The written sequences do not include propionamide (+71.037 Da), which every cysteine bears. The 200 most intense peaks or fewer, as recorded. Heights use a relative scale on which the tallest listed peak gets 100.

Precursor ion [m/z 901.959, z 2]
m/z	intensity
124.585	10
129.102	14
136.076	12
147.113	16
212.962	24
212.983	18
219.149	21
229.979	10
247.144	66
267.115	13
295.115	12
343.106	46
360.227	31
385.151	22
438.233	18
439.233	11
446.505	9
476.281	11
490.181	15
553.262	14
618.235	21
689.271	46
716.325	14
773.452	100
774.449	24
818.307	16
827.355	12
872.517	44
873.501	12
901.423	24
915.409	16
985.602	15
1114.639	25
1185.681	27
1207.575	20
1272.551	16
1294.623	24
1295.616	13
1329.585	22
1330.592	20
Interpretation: (pyro)-QGCFQAEIVPVTTTVR (prob. 99%)
Modifications: cyclisation to pyroglutamate on the N-terminus
Molecular formula: C79H127N21O25S
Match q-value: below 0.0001
Source protein: Acetyl-CoA acyltransferase 1 (ACAA1, Q3ZC41)
Protein positions: 216-231
Protein's organism: Bos taurus
Fragment matches:
m/z 343.106: b_3
m/z 476.281: y_4
m/z 490.181: b_4
m/z 618.235: b_5
m/z 689.271: b_6
m/z 773.452: y_7
m/z 774.449: y_7 iso1
m/z 818.307: b_7
m/z 872.517: y_8
m/z 985.602: y_9
m/z 1114.639: y_10
m/z 1185.681: y_11

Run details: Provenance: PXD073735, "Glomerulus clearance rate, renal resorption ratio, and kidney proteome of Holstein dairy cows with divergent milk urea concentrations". The sample was prepared from Bos taurus. Sample conditions: strain: German Holstein; material: kidney cortex and medulla; medium: total mixed ration, 15% crude protein. Cleaved with trypsin. Acquisition instrument: Q Exactive HF.